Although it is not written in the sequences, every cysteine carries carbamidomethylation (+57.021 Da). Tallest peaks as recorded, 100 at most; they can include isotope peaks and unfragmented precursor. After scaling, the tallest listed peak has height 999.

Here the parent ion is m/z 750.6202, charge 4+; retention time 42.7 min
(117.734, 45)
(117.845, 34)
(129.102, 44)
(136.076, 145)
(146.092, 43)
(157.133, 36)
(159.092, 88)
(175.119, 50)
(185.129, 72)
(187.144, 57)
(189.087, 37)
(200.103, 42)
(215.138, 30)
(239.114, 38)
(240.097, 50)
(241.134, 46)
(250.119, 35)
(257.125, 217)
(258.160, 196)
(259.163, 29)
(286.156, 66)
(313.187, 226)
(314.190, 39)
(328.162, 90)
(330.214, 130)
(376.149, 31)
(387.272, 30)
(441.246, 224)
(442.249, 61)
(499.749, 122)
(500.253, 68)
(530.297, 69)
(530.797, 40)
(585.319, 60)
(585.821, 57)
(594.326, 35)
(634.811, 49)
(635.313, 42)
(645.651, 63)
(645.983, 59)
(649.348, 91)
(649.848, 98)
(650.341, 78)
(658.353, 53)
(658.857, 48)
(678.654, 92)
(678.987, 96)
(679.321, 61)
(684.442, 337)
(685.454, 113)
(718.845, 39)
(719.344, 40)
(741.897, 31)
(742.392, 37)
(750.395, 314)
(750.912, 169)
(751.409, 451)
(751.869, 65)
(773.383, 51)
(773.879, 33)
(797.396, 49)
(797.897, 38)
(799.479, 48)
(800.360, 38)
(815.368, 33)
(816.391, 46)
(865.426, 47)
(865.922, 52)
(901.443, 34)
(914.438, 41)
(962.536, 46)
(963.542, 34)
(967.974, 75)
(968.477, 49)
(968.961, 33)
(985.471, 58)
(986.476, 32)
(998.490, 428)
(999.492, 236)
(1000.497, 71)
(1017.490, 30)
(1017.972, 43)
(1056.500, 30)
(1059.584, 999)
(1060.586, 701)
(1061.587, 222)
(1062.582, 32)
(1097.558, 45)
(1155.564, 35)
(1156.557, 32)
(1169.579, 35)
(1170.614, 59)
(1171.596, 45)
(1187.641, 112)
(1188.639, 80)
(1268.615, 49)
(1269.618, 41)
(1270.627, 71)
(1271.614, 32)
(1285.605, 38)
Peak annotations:
mz,ion
901.44,y9
998.49,y10
499.75,y10(2+)
1097.56,y11
773.38,y15(2+)
865.43,y17(2+)
286.16,b2
1270.63,b12
129.10,y1-18
718.85,b14-18(2+)
258.16,a2
1000.50,precursor(3+)
136.08,immonium Y
159.09,immonium W
259.16,a2 iso1
500.25,y10(2+) iso1
719.34,b14-18(2+) iso1
773.88,y15(2+) iso1
865.92,y17(2+) iso1
999.49,y10 iso1
Hits:
- WVTSGEGHFVVAPSPTSYVPTSGHAVSDK [strong]
Modified residues: none | Chemical formula: C135H199N35O43 | Monoisotopic mass: 2998.4461 Da | Share of listed intensity explained: 20% | Precursor neutral mass: 2998.452 Da | Order not shown by the fragments: W1-V2, T3-A12, P13-S14, P15-Y18, T21-K29

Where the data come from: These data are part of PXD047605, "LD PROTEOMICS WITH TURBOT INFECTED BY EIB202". The sample was sourced from Scophthalmus maximus. The proteins underwent trypsin digestion. Instrument: Q Exactive HF, HCD.